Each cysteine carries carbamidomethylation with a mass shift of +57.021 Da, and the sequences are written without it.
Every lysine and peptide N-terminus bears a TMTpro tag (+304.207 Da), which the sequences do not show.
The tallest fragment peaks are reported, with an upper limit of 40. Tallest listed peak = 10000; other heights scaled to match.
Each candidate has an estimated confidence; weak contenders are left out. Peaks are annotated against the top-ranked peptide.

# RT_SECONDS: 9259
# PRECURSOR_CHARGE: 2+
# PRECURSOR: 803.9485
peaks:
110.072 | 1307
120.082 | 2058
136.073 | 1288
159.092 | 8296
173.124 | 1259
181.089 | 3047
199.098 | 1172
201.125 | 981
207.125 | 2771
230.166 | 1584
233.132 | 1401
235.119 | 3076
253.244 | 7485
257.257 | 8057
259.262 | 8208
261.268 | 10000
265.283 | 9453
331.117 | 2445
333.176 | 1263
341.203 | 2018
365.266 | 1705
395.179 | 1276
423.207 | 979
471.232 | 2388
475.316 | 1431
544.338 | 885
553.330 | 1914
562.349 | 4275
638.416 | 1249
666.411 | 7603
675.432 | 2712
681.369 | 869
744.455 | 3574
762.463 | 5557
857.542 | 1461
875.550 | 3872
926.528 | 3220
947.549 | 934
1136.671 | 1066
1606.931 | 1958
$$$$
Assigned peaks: 471.232 = y4 | 681.369 = y6 +PL | 553.330 = b2 +TF | 666.411 = b3 +I | 926.528 = b5 +PY | 1136.671 = b7 +PL | 638.416 = a3 | 110.072 = immonium H | 120.082 = immonium F | 136.073 = immonium Y
Candidate: TFIPYPLPHFA [low, 50%]
Precursor neutral mass: 1605.882 Da

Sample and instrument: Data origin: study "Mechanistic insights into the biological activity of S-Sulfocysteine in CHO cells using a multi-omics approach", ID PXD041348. The sample under study is from Cricetulus griseus. The protease here was trypsin. Spectra from timsTOF Pro.